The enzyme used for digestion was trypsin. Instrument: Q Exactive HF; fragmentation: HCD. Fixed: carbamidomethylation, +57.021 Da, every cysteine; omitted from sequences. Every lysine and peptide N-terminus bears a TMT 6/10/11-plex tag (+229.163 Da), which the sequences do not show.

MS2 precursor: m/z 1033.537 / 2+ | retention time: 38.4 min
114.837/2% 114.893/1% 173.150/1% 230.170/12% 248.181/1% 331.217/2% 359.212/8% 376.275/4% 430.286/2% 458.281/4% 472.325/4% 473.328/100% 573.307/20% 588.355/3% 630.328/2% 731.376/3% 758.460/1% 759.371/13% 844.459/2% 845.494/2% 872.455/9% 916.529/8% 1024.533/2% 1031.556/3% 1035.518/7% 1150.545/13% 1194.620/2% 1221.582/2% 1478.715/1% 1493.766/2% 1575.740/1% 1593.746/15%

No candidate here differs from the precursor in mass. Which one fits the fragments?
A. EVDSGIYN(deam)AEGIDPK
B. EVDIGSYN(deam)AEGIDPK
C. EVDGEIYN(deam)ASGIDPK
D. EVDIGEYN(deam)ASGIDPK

(C)
Counting the matched b and y ions gives 10 for A, 10 for B, 20 for C and 18 for D.

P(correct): 0.99
Labelled peaks:
376.275: y1
473.328: y2
588.355: y3
758.460: y5
845.494: y6
916.529: y7
1031.556: y8
1194.620: y9
1493.766: y12
359.212: b1
458.281: b2
573.307: b3
630.328: b4
759.371: b5
872.455: b6
1035.518: b7
1150.545: b8
1221.582: b9
1478.715: b12
1593.746: b13
1575.740: b13-18
331.217: a1
430.286: a2
731.376: a5
844.459: a6
1024.533: prec-18(2+)
230.170: cleaved tag